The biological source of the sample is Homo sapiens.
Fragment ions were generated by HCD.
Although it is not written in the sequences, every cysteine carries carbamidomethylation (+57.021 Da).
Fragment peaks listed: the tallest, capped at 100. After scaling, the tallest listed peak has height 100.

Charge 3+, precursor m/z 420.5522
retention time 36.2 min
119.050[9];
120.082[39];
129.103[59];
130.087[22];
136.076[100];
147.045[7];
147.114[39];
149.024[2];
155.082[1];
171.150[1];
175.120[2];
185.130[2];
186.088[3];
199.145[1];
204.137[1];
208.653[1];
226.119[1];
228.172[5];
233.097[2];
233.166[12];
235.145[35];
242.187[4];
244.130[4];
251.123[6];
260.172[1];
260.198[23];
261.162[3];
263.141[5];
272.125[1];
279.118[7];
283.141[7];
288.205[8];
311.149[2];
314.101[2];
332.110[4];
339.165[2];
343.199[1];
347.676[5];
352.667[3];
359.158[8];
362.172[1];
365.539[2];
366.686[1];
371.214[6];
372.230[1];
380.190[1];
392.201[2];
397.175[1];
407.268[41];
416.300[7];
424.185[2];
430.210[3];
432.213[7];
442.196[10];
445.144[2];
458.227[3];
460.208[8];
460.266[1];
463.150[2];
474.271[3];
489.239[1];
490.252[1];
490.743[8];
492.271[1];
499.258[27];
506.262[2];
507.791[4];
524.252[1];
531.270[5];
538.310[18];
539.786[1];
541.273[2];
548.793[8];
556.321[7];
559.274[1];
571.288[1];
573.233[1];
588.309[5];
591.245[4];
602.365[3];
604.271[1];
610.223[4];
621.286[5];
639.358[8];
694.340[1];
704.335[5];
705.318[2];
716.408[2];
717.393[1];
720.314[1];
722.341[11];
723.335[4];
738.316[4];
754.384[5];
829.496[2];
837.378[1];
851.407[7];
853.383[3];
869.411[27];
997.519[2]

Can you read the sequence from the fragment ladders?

A neutral mass of 1258.635 Da follows from the precursor at m/z 420.5522 with charge 3+.

y ladder (C-terminus first), start = water + proton (19.018):
y1 147.114: +128.096 = K
y2 260.198: +113.084 = L/I
y3 407.268: +147.070 = F
y4 538.310: +131.042 = M
y5 639.358: +101.048 = T
y6 754.384: +115.026 = D
y7 869.411: +115.027 = D
Step from the final y ion to the whole peptide (MH+): 390.23 = an unassigned stretch

b ladder as read from the N-terminus, with a proton (1.007) as the base:
b2 263.141: +262.134 = a mass that would fit V + Y
b4 506.262: +243.121 = a mass that would fit D + K, or R + S
b5 621.286: +115.024 = D
b6 722.341: +101.055 = T
b7 853.383: +131.042 = M
Delta (MH+ - H2O - last b): 388.25 = an unassigned stretch

Between the cleavages of b 263.141 and y 869.411, by the precursor mass: 128.10 = K

Together the steps give [262.134]KDDTMFLK, with each open stretch written as its mass. L = Leu or Ile.

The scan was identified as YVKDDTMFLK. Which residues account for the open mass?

262.134 Da is YV, whose residues add up to 262.132.
Total: 1258.627 Da calculated, 1258.635 Da from the precursor.

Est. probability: 99%
Annotation: 120.082 is imm F | 129.103 is y_1-H2O | 130.087 is y_1-NH3 | 136.076 is imm Y | 147.114 is y_1 | 204.137 is y_3++ | 228.172 is internal VK | 233.097 is internal TM | 233.166 is internal FL-CO | 235.145 is a_2 | 242.187 is y_2-H2O | 244.130 is internal KD | 251.123 is internal MF-CO | 260.198 is y_2 | 261.162 is internal FL | 263.141 is b_2 | 279.118 is internal MF | 311.149 is b_5++ | 314.101 is internal DDT-H2O | 332.110 is internal DDT | 343.199 is internal VKD | 352.667 is b_6-H2O++ | 359.158 is internal KDD | 392.201 is internal MFL | 407.268 is y_3 | 458.227 is internal VKDD | 460.208 is internal KDDT | 463.150 is internal DDTM | 489.239 is b_4-NH3 | 490.252 is y_8-H2O++ | 490.743 is y_8-NH3++ | 499.258 is y_8++ | 506.262 is b_4 | 538.310 is y_4 | 539.786 is y_9-H2O++ | 548.793 is y_9++ | 604.271 is b_5-NH3 | 621.286 is b_5 | 639.358 is y_5 | 694.340 is a_6 | 704.335 is b_6-H2O | 705.318 is b_6-NH3 | 722.341 is b_6 | 754.384 is y_6 | 851.407 is y_7-H2O | 853.383 is b_7 | 869.411 is y_7